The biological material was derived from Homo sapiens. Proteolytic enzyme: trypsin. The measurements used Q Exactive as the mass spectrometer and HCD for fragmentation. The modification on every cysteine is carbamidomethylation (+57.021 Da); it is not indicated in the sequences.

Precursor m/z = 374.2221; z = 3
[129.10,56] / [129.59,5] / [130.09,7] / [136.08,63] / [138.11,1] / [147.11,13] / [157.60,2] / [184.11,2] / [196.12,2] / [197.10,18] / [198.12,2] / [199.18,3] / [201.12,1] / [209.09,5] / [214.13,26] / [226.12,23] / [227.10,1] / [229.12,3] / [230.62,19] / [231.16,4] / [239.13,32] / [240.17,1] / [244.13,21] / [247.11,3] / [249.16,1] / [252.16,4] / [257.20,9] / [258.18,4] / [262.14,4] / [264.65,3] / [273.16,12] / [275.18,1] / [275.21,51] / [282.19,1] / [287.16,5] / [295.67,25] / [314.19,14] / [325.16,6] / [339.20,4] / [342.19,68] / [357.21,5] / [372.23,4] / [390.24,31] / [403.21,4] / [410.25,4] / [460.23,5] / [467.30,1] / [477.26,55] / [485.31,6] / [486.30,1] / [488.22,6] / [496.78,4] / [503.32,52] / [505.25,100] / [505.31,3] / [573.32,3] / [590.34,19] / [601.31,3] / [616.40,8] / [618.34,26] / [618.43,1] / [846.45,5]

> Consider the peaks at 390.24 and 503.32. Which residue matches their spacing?
Measured gap 113.08 versus residue mass 113.08: a match to leucine or isoleucine (L/I).

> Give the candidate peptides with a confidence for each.
GRQYLLDKK
Chance of being right: 99%
Other contenders: nothing close

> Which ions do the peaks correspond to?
[(147.11, "y1"), (275.21, "y2"), (138.11, "y2^2"), (390.24, "y3"), (503.32, "y4"), (252.16, "y4^2"), (616.40, "y5"), (214.13, "b2"), (342.19, "b3"), (505.25, "b4"), (618.34, "b5"), (846.45, "b7"), (129.10, "y1-H2O"), (130.09, "y1-NH3"), (257.20, "y2-H2O"), (258.18, "y2-NH3"), (129.59, "y2-NH3^2"), (372.23, "y3-H2O"), (485.31, "y4-H2O"), (196.12, "b2-H2O"), (197.10, "b2-NH3"), (325.16, "b3-NH3"), (488.22, "b4-NH3"), (601.31, "b5-NH3"), (314.19, "a3"), (477.26, "a4"), (590.34, "a5"), (201.12, "LD-CO internal"), (229.12, "LD internal"), (244.13, "DK internal"), (357.21, "LDK internal"), (136.08, "immonium Y")]

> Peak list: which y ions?
y1, y2, y3, y4 and y5.

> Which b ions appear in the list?
b2, b3, b4, b5 and b7.